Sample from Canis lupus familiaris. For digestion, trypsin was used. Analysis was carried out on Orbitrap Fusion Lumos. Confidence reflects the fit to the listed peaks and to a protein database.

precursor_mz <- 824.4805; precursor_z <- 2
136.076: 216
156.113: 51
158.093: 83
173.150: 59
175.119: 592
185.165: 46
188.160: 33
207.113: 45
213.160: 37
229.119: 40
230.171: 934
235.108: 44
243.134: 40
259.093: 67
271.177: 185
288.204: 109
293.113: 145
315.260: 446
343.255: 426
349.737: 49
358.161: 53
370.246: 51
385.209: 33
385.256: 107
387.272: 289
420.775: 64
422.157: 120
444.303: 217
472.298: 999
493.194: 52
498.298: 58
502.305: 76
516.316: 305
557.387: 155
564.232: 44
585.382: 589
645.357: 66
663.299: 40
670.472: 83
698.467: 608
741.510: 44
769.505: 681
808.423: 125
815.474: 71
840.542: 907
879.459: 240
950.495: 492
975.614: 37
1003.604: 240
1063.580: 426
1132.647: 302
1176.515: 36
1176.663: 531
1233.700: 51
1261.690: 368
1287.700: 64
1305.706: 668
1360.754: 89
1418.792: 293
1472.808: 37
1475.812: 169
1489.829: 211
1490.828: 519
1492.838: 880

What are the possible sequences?
  (tmt)-LELLAAYEEVIR (99%)

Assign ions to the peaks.
175.119 [y1] | 288.204 [y2] | 387.272 [y3] | 516.316 [y4] | 645.357 [y5] | 808.423 [y6] | 879.459 [y7] | 950.495 [y8] | 1063.580 [y9] | 1176.663 [y10] | 1305.706 [y11] | 343.255 [b1] | 472.298 [b2] | 585.382 [b3] | 698.467 [b4] | 769.505 [b5] | 840.542 [b6] | 1003.604 [b7] | 1132.647 [b8] | 1261.690 [b9] | 1360.754 [b10] | 158.093 [y1-NH3] | 271.177 [y2-NH3] | 370.246 [y3-NH3] | 1287.700 [y11-H2O] | 315.260 [a1] | 444.303 [a2] | 557.387 [a3] | 670.472 [a4] | 741.510 [a5] | 975.614 [a7] | 1233.700 [a9] | 815.474 [prec-H2O^2] | 185.165 [int(VI-CO)] | 207.113 [int(AY-CO)] | 213.160 [int(VI)] | 229.119 [int(EV)] | 235.108 [int(AY)] | 243.134 [int(EL)] | 259.093 [int(EE)] | 293.113 [int(YE)] | 358.161 [int(EEV)] | 422.157 [int(YEE)] | 493.194 [int(AYEE)] | 136.076 [imm(Y)] | 230.171 [whole tag]